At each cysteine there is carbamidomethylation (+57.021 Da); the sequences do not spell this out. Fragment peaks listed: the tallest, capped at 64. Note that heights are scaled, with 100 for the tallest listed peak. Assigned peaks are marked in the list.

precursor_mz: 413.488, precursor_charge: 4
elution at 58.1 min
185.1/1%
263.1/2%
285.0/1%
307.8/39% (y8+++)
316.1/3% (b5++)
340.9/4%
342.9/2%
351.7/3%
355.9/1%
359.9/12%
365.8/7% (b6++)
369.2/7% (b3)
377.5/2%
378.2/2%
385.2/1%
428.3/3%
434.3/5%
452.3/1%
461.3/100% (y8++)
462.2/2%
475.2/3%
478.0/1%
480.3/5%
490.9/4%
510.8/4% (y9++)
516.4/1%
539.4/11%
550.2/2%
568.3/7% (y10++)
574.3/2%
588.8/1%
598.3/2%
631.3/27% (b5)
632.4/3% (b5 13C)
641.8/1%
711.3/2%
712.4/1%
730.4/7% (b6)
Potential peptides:
1. RLVFDVPLLNEHAK 90%
Mods: none
Elemental formula: C76H123N21O20
Monoisotopic mass: 1649.9253 Da
Matched intensity: 72%
Bond coverage: 4 of 13
Measured neutral mass: 1649.923 Da

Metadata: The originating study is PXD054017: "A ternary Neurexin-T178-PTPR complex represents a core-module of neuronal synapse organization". Species in the dataset: Mus musculus and Rattus norvegicus. Sample conditions: material: brain membrane fraction; treatment: affinity purification with anti-GBRG2; method: Orbitrap Elite, CID top10. Protein digestion was performed with trypsin. Fragment m/z values are accurate only to about 0.5.